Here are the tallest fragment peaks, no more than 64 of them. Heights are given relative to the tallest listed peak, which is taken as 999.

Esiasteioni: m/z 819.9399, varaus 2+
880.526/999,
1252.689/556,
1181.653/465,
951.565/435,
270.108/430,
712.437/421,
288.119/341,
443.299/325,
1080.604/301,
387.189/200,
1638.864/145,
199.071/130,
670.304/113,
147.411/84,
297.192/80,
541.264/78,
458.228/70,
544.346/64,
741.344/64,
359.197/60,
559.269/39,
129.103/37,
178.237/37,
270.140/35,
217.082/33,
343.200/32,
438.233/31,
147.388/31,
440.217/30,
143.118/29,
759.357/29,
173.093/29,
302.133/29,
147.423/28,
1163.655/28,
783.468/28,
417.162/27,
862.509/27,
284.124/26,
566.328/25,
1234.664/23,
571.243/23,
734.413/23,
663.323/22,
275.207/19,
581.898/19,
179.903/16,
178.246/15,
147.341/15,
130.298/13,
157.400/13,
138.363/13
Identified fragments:
880.526: y9
1252.689: y13
1181.653: y12
951.565: y10
270.108: b3-18
712.437: y7
288.119: b3
443.299: y4
1080.604: y11
387.189: b4
1638.864: prec
199.071: b2-18
670.304: b7-18
297.192: int PAK
541.264: b6-18
458.228: b5
544.346: y5
741.344: b8-18
559.269: b6
129.103: y1-18
217.082: b2
343.200: int TAVA
438.233: int PAPAT
440.217: b5-18
759.357: b8
173.093: int TA
302.133: int ATE
783.468: y8
862.509: y9-18
284.124: int ATE-18
566.328: int PATPAK
275.207: y2
Suggested sequence: DTAVATEAPAPATPAKK
Est. probability: 99%
Elemental formula: C71H119N19O25
Calculated mass: 1637.8625 Da
Mass error: +1.7 ppm
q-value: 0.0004
Observed mass: 1637.865 Da
Specificity: one end was not made by the enzyme
Residues the ladder does not order: D1-T2, P11-A12, P14-A15

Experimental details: Species listed for the study: Spodoptera frugiperda and Trichoplusia ni. Recorded for this sample: strain: High Five; material: cells; extract: tryptic peptides, high pH reversed-phase prefractionated; method: MaxQuant Andromeda peak list, HCD FTMS. The enzyme used for digestion was trypsin. These are deconvoluted peaks, so an ion of higher charge, the precursor included, can appear at its 1+ m/z.